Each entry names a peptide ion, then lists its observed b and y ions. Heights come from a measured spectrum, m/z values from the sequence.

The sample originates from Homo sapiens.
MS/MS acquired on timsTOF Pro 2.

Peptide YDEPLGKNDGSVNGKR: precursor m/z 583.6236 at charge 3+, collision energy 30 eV
1. pic 279.098 / 0.359 b2
2. pic 359.204 / 0.109 y7^2
3. pic 408.140 / 0.121 b3
4. pic 459.222 / 0.036 b8^2
5. pic 473.739 / 0.040 y9^2
6. pic 474.278 / 0.075 y4
7. pic 505.193 / 0.067 b4
8. pic 537.786 / 0.103 y10^2
9. pic 566.297 / 0.090 y11^2
10. pic 573.347 / 0.184 y5
11. pic 618.277 / 0.043 b5
12. pic 622.839 / 0.267 y12^2
13. pic 660.379 / 0.090 y6
14. pic 671.365 / 1.000 y13^2
15. pic 717.400 / 0.036 y7
16. pic 735.887 / 0.206 y14^2
17. pic 793.400 / 0.162 y15^2
18. pic 803.393 / 0.136 b7
19. pic 832.427 / 0.036 y8
20. pic 917.436 / 0.086 b8
21. pic 946.470 / 0.067 y9
22. pic 1032.463 / 0.056 b9
23. pic 1074.565 / 0.036 y10
24. pic 1131.587 / 0.017 y11
25. pic 1176.517 / 0.017 b11

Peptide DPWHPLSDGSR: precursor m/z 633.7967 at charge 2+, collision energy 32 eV
1. pic 319.172 / 0.522 y3
2. pic 399.166 / 0.149 b3
3. pic 434.199 / 0.105 y4
4. pic 521.231 / 0.087 y5
5. pic 536.225 / 0.341 b4
6. pic 633.278 / 0.251 b5
7. pic 634.315 / 0.933 y6
8. pic 731.368 / 1.000 y7
9. pic 746.362 / 0.067 b6
10. pic 833.394 / 0.117 b7
11. pic 868.427 / 0.204 y8
12. pic 948.421 / 0.131 b8
13. pic 1005.442 / 0.067 b9
14. pic 1054.506 / 0.090 y9

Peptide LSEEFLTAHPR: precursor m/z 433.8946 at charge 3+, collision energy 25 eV
1. pic 272.172 / 0.671 y2
2. pic 291.161 / 0.696 y5^2
3. pic 347.703 / 0.509 y6^2
4. pic 409.231 / 0.130 y3
5. pic 421.238 / 0.410 y7^2
6. pic 480.268 / 0.640 y4
7. pic 485.759 / 0.422 y8^2
8. pic 550.280 / 0.385 y9^2
9. pic 563.282 / 0.317 b10^2
10. pic 581.315 / 0.833 y5
11. pic 593.796 / 0.702 y10^2
12. pic 606.277 / 0.546 b5
13. pic 694.399 / 1.000 y6
14. pic 719.361 / 0.261 b6
15. pic 841.468 / 0.522 y7
16. pic 970.510 / 0.696 y8

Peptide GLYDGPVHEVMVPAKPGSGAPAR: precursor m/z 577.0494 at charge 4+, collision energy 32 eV
1. pic 334.176 / 0.092 b3
2. pic 343.209 / 0.068 y3
3. pic 356.690 / 0.146 y8^2
4. pic 414.246 / 0.065 y4
5. pic 420.738 / 0.051 y9^2
6. pic 456.257 / 0.029 y10^2
7. pic 471.267 / 0.042 y5
8. pic 504.783 / 0.234 y11^2
9. pic 506.225 / 0.039 b5
10. pic 554.317 / 0.062 y12^2
11. pic 558.299 / 0.260 y6
12. pic 615.321 / 0.100 y7
13. pic 619.837 / 0.040 y13^2
14. pic 669.372 / 0.062 y14^2
15. pic 712.374 / 1.000 y8
16. pic 733.893 / 0.079 y15^2
17. pic 802.422 / 0.064 y16^2
18. pic 839.405 / 0.031 b8
19. pic 840.469 / 0.132 y9
20. pic 851.956 / 0.030 y17^2
21. pic 911.506 / 0.041 y10
22. pic 928.994 / 0.037 y19^2
23. pic 946.472 / 0.019 b19^2
24. pic 968.447 / 0.074 b9
25. pic 986.507 / 0.057 y20^2
26. pic 1008.559 / 0.170 y11
27. pic 1067.516 / 0.029 b10
28. pic 1198.556 / 0.033 b11
29. pic 1297.625 / 0.027 b12

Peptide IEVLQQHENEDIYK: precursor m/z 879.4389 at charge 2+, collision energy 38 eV
1. pic 310.176 / 0.918 y2
2. pic 342.202 / 0.860 b3
3. pic 423.260 / 1.000 y3
4. pic 455.286 / 0.640 b4
5. pic 538.287 / 0.535 y4
6. pic 583.345 / 0.279 b5
7. pic 711.404 / 0.756 b6
8. pic 781.373 / 0.360 y6
9. pic 848.462 / 0.837 b7
10. pic 910.415 / 0.302 y7
11. pic 1047.474 / 0.116 y8
12. pic 1091.548 / 0.756 b9
13. pic 1175.533 / 0.872 y9
14. pic 1335.618 / 0.291 b11
15. pic 1416.675 / 0.477 y11
16. pic 1448.702 / 0.651 b12

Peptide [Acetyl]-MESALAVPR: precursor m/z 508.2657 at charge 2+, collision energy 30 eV
1. pic 303.101 / 0.606 b2
2. pic 371.240 / 0.099 y3
3. pic 390.133 / 0.402 b3
4. pic 442.277 / 0.644 y4
5. pic 461.170 / 0.674 b4
6. pic 555.361 / 1.000 y5
7. pic 574.254 / 0.682 b5
8. pic 626.398 / 0.818 y6
9. pic 645.291 / 0.227 b6
10. pic 713.430 / 0.614 y7
11. pic 842.473 / 0.417 y8

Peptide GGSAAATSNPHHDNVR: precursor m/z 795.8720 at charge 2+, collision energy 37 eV
1. pic 273.119 / 0.584 b4
2. pic 274.187 / 0.607 y2
3. pic 388.230 / 0.742 y3
4. pic 415.194 / 0.933 b6
5. pic 503.257 / 0.259 y4
6. pic 516.241 / 0.382 b7
7. pic 603.273 / 0.584 b8
8. pic 640.316 / 0.303 y5
9. pic 717.316 / 0.259 b9
10. pic 777.375 / 1.000 y6
11. pic 874.428 / 0.641 y7
12. pic 951.428 / 0.584 b11
13. pic 988.471 / 0.281 y8
14. pic 1075.503 / 0.562 y9
15. pic 1088.487 / 0.472 b12
16. pic 1203.514 / 0.112 b13
17. pic 1247.588 / 0.618 y11